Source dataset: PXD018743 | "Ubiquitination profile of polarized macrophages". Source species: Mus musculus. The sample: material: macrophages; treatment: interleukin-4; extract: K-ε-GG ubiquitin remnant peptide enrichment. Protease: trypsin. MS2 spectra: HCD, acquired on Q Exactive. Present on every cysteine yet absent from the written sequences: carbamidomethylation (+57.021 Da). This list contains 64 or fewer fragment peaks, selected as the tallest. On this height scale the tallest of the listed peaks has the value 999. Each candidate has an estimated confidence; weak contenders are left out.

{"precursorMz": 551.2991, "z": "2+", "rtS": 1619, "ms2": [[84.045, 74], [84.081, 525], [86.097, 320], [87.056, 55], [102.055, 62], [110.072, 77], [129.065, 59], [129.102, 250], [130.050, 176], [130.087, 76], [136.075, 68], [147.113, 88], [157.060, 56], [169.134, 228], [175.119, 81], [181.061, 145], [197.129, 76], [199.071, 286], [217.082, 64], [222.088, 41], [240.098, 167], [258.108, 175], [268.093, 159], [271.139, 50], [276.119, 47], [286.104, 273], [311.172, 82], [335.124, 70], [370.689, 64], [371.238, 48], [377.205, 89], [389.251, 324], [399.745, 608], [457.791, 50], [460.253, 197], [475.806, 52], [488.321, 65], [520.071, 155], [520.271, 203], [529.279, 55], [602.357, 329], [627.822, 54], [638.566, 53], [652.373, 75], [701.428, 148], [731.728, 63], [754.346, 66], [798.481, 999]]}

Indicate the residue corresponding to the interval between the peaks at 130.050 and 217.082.
Gap of 87.032 observed, consistent with residue mass 87.032 for serine (S).

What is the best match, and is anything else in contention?
1) (+42.01)-SSSPVNVK(+114.04)K, high

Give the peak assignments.
147.113 y_1 +K | 389.251 y_2 +K(+114.04) | 488.321 y_3 +V | 602.357 y_4 +N | 701.428 y_5 +V | 798.481 y_6 +P | 399.745 y_6^2 | 130.050 b_1 +(+42.01)-S | 217.082 b_2 +S | 129.102 y_1-18 | 130.087 y_1-17 | 371.238 y_2-18 | 199.071 b_2-18 | 286.104 b_3-18 | 102.055 a_1 | 276.119 a_3 | 169.134 int PV-28 | 197.129 int PV | 311.172 int PVN | 652.373 int PVNVK(+114.04) | 84.081 immonium K-17 | 87.056 immonium N

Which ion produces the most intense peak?
The identity of the m/z 798.481 peak is y_6: the last 6 residues (PVNVKK), charge 1+.